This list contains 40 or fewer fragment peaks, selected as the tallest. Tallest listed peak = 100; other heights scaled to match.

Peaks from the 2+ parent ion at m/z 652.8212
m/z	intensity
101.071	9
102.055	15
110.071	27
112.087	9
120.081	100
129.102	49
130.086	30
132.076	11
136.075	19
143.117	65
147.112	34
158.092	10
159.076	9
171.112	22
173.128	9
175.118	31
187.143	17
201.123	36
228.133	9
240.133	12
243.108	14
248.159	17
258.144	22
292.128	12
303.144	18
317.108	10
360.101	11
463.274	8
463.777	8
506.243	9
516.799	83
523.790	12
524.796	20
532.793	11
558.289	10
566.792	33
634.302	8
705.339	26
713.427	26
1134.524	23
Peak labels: 101.071 Imm-Q, 102.055 Imm-E, 129.102 y1-H2O, 130.086 y1-NH3, 143.117 a2, 147.112 y1, 171.112 b2, 240.133 b3-H2O, 248.159 y2, 258.144 b3, 317.108 int(SDN), 506.243 y4, 634.302 y5, 705.339 y6, 1134.524 y10
Sequence: AVSDNLAQEETK, probability 0.99
Formula: C53H89N15O23
Error: +1.7 ppm
Explained intensity: 39%
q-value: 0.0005
Residues whose order the peaks leave open: A1-V2, D4-L6

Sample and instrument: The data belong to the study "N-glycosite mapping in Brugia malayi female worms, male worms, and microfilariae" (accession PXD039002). The sample was prepared from Brugia malayi. Worm lysis in SDS/DTT, FASP trypsin digestion, optional Fbs1-GYR N-glycopeptide enrichment, PNGase F deglycosylation in 18O water; nanoLC C18 (Aurora 25 cm) 180 min gradient, Q Exactive, top-10 stepped-energy HCD, technical triplicates. Recorded for this sample: material: microfilariae; time: microfilariae; treatment: PNGase F deglycosylation in 18O water; extract: total tryptic peptides (no enrichment). Proteins were proteolysed with trypsin. Fragmentation by HCD; spectra measured on Q Exactive.